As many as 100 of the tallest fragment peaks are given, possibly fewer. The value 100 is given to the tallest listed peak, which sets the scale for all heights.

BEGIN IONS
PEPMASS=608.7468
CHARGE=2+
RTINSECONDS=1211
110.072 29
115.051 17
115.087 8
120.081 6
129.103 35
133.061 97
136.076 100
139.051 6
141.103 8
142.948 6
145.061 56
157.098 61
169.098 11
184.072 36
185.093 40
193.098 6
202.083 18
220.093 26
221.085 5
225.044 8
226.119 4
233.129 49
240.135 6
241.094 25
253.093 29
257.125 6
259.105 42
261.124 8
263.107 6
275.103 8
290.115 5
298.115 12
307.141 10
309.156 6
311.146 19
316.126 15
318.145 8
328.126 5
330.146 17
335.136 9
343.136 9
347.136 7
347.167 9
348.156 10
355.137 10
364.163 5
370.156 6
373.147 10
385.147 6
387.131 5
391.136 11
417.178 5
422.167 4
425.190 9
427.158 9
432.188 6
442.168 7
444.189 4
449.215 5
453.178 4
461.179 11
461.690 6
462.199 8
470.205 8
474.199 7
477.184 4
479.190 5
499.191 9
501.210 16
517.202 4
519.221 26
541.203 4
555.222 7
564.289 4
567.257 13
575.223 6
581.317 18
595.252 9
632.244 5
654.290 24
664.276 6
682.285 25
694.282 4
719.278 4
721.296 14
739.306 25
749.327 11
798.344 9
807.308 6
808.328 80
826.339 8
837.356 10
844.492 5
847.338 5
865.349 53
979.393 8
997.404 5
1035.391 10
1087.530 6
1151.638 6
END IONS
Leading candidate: SPYGGGYGSGGGSGG
Assignment confidence: 99%
Also possible: nothing close
Mods: none
Formula: C50H69N15O21
Matched intensity: 61%
Protein: Heterogeneous nuclear ribonucleoprotein A3 (HNRNPA3, P51991)
Peak labels:
y2-18 115.051
y2 133.061
imm. Y 136.076
internal GS 145.061
a2 157.098
b2 185.093
y3-18 202.083
y3 220.093
internal PY-28 233.129
y4-18 259.105
internal PY 261.124
y5-18 316.126
internal PYG 318.145
b3-18 330.146
internal YGGG 335.136
b3 348.156
y6-18 373.147
internal PYGGG 432.188
b5-18 444.189
b5 462.199
b6-18 501.210
y8-18 517.202
b6 519.221
internal PYGGGY 595.252
a7 654.290
b7-18 664.276
b7 682.285
b8-18 721.296
b8 739.306
a9 798.344
b9-18 808.328
b9 826.339
b10-18 865.349
b12-18 979.393
b12 997.404

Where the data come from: Organism(s): Homo sapiens. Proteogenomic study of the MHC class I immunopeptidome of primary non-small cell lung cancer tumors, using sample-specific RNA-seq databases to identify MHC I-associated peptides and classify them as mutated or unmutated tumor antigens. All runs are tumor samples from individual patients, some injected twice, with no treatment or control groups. Sample details: material: lung tumor tissue; clinical group: non-small cell lung carcinoma; extract: MHC class I immunoprecipitation (W6/32), eluted peptides. Prep note: protease digestion skipped. Spectra were acquired on orbitrap.